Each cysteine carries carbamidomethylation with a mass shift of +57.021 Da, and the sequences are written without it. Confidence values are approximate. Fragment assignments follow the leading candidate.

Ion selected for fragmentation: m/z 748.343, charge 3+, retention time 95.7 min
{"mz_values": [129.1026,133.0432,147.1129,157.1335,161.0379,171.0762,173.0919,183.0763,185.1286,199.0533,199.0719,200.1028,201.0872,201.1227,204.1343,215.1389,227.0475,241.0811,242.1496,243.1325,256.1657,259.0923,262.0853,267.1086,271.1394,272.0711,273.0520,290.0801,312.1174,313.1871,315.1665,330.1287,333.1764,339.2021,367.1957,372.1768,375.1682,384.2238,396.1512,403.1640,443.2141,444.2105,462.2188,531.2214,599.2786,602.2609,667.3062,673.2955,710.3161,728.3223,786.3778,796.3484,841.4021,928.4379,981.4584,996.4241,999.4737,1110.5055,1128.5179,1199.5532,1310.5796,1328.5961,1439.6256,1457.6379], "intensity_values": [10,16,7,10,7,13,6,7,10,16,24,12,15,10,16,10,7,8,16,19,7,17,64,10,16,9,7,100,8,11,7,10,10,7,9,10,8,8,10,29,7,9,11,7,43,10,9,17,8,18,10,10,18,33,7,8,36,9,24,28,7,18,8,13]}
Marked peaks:
147.1129  y1 +K
204.1343  y2 +G
333.1764  y3 +E
462.2188  y4 +E
599.2786  y5 +H
728.3223  y6 +E
841.4021  y7 +L
928.4379  y8 +S
999.4737  y9 +A
1128.5179  y10 +E
1199.5532  y11 +A
1328.5961  y12 +E
1457.6379  y13 +E
290.0801  b2 +CE
403.1640  b3 +L
531.2214  b4 +Q
602.2609  b5 +A
673.2955  b6 +A
786.3778  b7 +L
129.1026  y1-H2O
315.1665  y3-H2O
444.2105  y4-H2O
710.3161  y6-H2O
981.4584  y9-H2O
1110.5055  y10-H2O
1310.5796  y12-H2O
1439.6256  y13-H2O
272.0711  b2-H2O
133.0432  a1
262.0853  a2
375.1682  a3
157.1335  AL-CO internal
173.0919  EA-CO internal
183.0763  EA-H2O internal
185.1286  AL internal
200.1028  QA internal
201.0872  EA internal
201.1227  SL internal
215.1389  EL-CO internal
241.0811  EE-H2O internal
242.1496  LQ internal
243.1325  EL internal
256.1657  AAL internal
259.0923  EE internal
267.1086  EH internal
271.1394  QAA internal
312.1174  EEA-H2O internal
313.1871  LQA internal
330.1287  EEA internal
372.1768  LEE internal
384.2238  LQAA internal
396.1512  EHE internal
443.2141  ALEE internal
Proposed sequence: CELQAALEEAEASLEHEEGK
Match confidence: possible, 50%
Could also be: CEIQAALEEAEASLEHEEGK - possible, 50%
Mass alone cannot separate the I and L versions.
Measured neutral mass: 2242.007 Da

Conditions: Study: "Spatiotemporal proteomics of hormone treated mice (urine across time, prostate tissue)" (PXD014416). The analysed material came from Mus musculus. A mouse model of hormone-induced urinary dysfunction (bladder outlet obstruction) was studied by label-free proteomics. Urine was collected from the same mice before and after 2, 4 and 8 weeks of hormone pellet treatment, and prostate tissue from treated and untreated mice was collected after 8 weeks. Sample conditions: material: prostate; treatment: untreated; time: 8 weeks. Digestion of the proteins employed trypsin. Spectra from Q Exactive, fragmentation method HCD.